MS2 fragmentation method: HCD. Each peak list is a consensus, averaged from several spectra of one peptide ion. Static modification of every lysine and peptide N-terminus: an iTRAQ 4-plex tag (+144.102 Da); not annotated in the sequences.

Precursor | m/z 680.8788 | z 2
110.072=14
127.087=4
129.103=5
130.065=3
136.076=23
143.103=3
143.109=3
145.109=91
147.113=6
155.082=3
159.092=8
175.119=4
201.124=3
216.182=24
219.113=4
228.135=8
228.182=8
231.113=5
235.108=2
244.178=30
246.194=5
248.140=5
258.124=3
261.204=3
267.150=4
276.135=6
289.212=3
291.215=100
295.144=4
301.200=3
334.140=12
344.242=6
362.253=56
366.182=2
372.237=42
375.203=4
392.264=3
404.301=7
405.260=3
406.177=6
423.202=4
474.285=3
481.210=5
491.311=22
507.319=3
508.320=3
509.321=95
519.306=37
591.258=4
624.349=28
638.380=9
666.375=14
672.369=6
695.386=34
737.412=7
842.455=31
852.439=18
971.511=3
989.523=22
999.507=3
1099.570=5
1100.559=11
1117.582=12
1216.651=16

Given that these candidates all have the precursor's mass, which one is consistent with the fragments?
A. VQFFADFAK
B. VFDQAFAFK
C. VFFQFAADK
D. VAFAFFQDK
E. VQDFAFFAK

Answer: A (VQFFADFAK).

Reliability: near certain, 99%
Fragment assignments:
y1	291.215
y3	509.321
intact tag	145.109
y2	362.253
b2	372.237
b3	519.306
y5	695.386
y6	842.455
b1	244.178
y4	624.349
a1	216.182
y7	989.523
a3	491.311
b6	852.439
b4	666.375
y8	1117.582
int FAD	334.140
y8-NH3	1100.559
a4	638.380
b5	737.412
a2	344.242
parent-NH3++	672.369
int QF	276.135
int QF-CO	248.140
int FFAD	481.210
y8-H2O	1099.570
int FF-CO	267.150
int QFF	423.202
int FF	295.144
int FA	219.113
y7-H2O	971.511
b7	999.507
int FFA	366.182